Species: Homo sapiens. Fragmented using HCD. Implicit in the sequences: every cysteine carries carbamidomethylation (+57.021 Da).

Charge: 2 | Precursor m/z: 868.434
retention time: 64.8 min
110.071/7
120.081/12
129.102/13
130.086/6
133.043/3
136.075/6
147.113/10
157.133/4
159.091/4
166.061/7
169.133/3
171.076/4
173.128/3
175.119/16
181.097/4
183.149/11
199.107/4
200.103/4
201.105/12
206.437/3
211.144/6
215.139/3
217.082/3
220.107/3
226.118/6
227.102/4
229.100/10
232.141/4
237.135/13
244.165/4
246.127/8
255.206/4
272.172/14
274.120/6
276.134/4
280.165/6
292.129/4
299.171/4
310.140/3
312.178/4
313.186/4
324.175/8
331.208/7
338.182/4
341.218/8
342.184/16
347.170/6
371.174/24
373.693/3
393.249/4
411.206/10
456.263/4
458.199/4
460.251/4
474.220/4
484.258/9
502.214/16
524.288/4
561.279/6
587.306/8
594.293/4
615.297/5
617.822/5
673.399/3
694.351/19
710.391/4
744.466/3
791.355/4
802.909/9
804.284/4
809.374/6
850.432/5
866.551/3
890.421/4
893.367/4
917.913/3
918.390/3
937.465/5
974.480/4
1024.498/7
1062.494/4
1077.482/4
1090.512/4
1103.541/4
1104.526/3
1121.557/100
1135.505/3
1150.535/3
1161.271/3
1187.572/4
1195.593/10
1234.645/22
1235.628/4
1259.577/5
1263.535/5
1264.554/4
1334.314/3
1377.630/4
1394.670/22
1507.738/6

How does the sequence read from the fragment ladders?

Precursor (2+) at m/z 868.434: neutral mass 1734.853 Da.

Take water plus a proton (19.018) as the start and read the y series from the C-terminus:
y1 175.119: +156.101 = R
y2 232.141: +57.022 = G
y3 331.208: +99.067 = V
y4 460.251: +129.043 = E
y6 694.351: +234.100 = a gap that fits A + Y, or F + S, or H + P (order open)
y7 809.374: +115.023 = perhaps D
y8 937.465: +128.091 = K
y9 1024.498: +87.033 = S
y10 1121.557: +97.059 = P
y11 1234.645: +113.088 = L/I
y12 1394.670: +160.025 = C(+57.02)
y13 1507.738: +113.068 = L/I
Last y ion to MH+: 228.12 = a gap that fits D + L/I, or E + V (order open)

Take a proton (1.007) as the start and read the b series from the N-terminus:
b2 229.100: +228.093 = a gap that fits D + L/I, or E + V, or M + P, or N + N (order open)
b3 342.184: +113.084 = L/I
b4 502.214: +160.030 = C(+57.02)
b5 615.297: +113.083 = L/I

So far the sequence reads (228.093 Da)LCLPSK(115.023 Da)(234.100 Da)EVGR, with masses in place of the unread parts. Read L as L or I.

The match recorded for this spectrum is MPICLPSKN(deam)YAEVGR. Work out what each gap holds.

Gap 228.093 -> MP (228.093)
Gap 115.023 -> N(deam) (115.027)
Gap 234.100 -> YA (234.100)
The whole peptide comes to 1734.843 Da, against 1734.853 measured.

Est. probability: 0.99
Marked peaks:
175.12 y1 +R
232.14 y2 +G
331.21 y3 +V
460.25 y4 +E
694.35 y6 +YA
809.37 y7 +N(deam)
937.47 y8 +K
1024.50 y9 +S
1121.56 y10 +P
561.28 y10^2+
1234.65 y11 +L
617.82 y11^2+
1394.67 y12 +C
1507.74 y13 +I
802.91 y14^2+ +P
229.10 b2 +MP
342.18 b3 +I
502.21 b4 +C
615.30 b5 +L
791.36 y7-H2O
1103.54 y10-H2O
1104.53 y10-NH3
1377.63 y12-NH3
324.18 b3-H2O
1187.57 b10-H2O
1259.58 b11-NH3
201.11 a2
474.22 a4
587.31 a5
183.15 int(PI-CO)
211.14 int(PI)
246.13 int(IC-CO)
274.12 int(IC)
313.19 int(PSK)
371.17 int(PIC)
484.26 int(PICL)
133.04 imm(C(cam))
136.08 imm(Y)